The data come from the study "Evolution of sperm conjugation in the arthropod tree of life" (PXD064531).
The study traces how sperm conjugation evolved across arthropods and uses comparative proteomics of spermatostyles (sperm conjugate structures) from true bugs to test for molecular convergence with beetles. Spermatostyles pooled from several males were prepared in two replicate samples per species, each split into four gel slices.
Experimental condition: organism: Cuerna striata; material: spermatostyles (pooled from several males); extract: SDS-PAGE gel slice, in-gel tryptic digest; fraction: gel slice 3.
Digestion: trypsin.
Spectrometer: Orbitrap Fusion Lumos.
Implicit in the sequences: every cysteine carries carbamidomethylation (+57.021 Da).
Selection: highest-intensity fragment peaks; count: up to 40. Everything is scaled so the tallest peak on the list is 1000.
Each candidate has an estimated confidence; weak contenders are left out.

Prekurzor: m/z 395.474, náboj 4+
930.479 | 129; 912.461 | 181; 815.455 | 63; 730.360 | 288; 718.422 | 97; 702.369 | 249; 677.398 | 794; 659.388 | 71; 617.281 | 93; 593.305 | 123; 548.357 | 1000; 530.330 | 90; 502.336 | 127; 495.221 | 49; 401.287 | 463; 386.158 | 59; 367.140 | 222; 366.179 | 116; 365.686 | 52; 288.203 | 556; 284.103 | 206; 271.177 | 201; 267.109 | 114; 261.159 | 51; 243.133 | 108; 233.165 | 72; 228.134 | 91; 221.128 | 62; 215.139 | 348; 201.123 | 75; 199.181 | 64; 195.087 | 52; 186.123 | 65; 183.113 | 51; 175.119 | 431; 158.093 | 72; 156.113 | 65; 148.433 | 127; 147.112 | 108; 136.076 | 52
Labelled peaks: 288.203 (y2+), 401.287 (y3+), 175.119 (y1+), 730.360 (b6+), 702.369 (a6+), 271.177 (y2-NH3+), 912.461 (b8-H2O+), 930.479 (b8+), 502.336 (y4+), 593.305 (b5+), 366.179 (internal VHE), 718.422 (y6-H2O+), 228.134 (b2+), 158.093 (y1-NH3+), 365.686 (b6++)
Top hit: LNVHEHISFTLLR (confidence 99%)
Mods: none
Chemical formula: C72H115N21O19
Calculated monoisotopic mass: 1577.8678 Da
Intensity explained: 44%
Bonds covered: 8 of 12
Observed mass: 1577.867 Da
Cleavage: one end was not made by the enzyme